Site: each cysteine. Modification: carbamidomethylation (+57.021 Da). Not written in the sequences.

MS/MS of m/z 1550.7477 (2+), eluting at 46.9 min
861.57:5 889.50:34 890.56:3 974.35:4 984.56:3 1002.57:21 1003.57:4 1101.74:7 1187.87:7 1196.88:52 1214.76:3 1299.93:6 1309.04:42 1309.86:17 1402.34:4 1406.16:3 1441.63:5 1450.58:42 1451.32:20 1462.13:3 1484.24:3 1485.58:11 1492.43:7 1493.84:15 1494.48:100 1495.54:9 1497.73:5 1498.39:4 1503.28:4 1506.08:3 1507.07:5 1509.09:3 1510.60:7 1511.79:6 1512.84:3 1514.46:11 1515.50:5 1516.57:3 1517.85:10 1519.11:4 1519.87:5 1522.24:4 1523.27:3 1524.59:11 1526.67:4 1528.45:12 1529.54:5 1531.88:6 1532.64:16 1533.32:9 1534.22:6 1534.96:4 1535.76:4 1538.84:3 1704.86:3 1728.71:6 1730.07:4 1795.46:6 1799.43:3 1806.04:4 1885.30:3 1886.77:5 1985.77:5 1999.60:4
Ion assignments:
| m/z | ion |
|---|---|
| 889.50 | y11 |
| 1002.57 | y12 +I |
| 1101.74 | y13 +V |
| 1214.76 | y14 +L |
| 1196.88 | y25^2 |
| 1309.04 | y27^2 +PQ |
| 1402.34 | y29^2 +GE |
| 1450.58 | y30^2 +P |
| 1494.48 | y31^2 +S |
| 974.35 | b10 |
| 1886.77 | b18 |
| 984.56 | y12-18 |
| 1485.58 | y31-18^2 |
| 890.56 | y11+i |
| 1003.57 | y12+i |
Proposed peptides:
1) [+42.0106]-ASPGEPQPPAPDTSSFDYLVIGGGSGGLASAR 90%
Elemental formula: C135H206N36O48
Theoretical neutral mass: 3099.4785 Da
Bonds covered: 10 of 31
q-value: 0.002
Protein's organism: Mus musculus

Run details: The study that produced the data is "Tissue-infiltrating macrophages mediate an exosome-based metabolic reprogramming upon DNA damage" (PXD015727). The sample material stems from Mus musculus. Sample details: run type: fraction series; material: bone marrow-derived macrophage conditioned medium; medium: serum-free medium; time: 24 hours culture; extract: SDS-PAGE gel slices, in-gel trypsin digest. The proteins had been digested by trypsin. Measured on LTQ Orbitrap. Fragment masses are of low resolution, good to about 0.5 m/z.